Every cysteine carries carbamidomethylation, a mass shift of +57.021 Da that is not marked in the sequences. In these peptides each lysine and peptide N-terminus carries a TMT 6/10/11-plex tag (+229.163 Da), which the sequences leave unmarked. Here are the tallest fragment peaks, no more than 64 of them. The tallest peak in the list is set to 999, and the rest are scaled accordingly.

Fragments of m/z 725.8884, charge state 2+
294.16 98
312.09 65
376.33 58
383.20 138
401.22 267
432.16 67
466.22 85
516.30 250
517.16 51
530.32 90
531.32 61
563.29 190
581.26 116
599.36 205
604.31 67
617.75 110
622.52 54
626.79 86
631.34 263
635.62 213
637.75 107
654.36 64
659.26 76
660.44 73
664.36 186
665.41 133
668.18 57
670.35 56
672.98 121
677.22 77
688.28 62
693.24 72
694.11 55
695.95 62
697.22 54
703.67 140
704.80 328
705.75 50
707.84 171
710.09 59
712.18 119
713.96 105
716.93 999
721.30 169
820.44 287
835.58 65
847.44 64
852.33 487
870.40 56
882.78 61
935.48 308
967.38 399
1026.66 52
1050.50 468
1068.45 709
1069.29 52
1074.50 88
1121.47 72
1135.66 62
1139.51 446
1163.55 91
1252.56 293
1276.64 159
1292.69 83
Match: FNLTDDDLLR
Confidence in the match: confident, 99%
PTMs: only the fixed ones; Elemental formula: C61[13C]4H104N15[15N]O21; Mass error: -3.0 ppm; Intensity explained: 35%; Bond coverage: 7 of 9; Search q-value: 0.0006; Species: Rattus norvegicus; Precursor neutral mass: 1449.762 Da; Specificity: one end was not made by the enzyme
Identified fragments: 716.93 precursor-H2O(2+), 1050.50 b7, 935.48 b6, 820.44 b5, 401.22 y3, 631.34 y5, 516.30 y4, 1276.64 b9, 383.20 y3-H2O, 1163.55 b8, 1074.50 y9, 604.31 b3, 847.44 y7, 1135.66 a8, 688.28 b4-NH3, 517.16 y4 isotope

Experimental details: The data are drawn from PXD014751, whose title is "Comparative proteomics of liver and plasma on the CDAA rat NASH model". Sample from Rattus norvegicus. The sample: strain: Han Wistar (RjHan:WI); time: 12 weeks on diet; diet: CDAA and CSAA animals mixed in one TMT plex. Protease: trypsin. These are CID spectra acquired on Orbitrap Fusion Lumos. Fragment masses are of low resolution, good to about 0.5 m/z.